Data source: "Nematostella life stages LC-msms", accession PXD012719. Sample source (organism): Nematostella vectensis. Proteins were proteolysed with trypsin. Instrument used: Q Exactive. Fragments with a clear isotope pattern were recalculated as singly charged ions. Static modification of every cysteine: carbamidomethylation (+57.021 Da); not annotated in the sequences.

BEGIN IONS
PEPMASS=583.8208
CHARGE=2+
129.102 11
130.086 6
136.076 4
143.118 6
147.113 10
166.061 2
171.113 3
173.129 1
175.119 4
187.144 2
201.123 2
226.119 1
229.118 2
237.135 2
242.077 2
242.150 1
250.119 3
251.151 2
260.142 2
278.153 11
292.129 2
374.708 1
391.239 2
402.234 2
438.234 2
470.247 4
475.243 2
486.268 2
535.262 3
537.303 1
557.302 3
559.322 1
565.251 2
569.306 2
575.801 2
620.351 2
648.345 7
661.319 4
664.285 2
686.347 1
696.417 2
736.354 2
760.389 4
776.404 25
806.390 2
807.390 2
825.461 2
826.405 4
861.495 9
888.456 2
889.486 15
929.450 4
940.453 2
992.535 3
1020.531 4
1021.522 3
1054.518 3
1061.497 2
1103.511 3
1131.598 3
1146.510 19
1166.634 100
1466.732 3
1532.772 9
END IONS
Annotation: 129.102 y1-18 | 130.086 y1-17 | 136.076 imm Y | 147.113 y1 | 260.142 y2-18 | 278.153 y2 | 391.239 y3 | 470.247 y8(2+) | 535.262 b5 | 620.351 a6 | 648.345 b6 | 776.404 b7 | 861.495 a8 | 889.486 b8 | 992.535 a9 | 1020.531 b9 | 1166.634 precursor
Match: ARGYSIQIMK
Confidence: 99%
Other candidates: nothing close
Formula: C51H87N15O14S
Theoretical neutral mass: 1165.6278 Da
Bonds covered: 6 of 9
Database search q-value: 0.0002
Observed mass: 1165.627 Da
Stretches of unproven order: A1-R2, G3-S5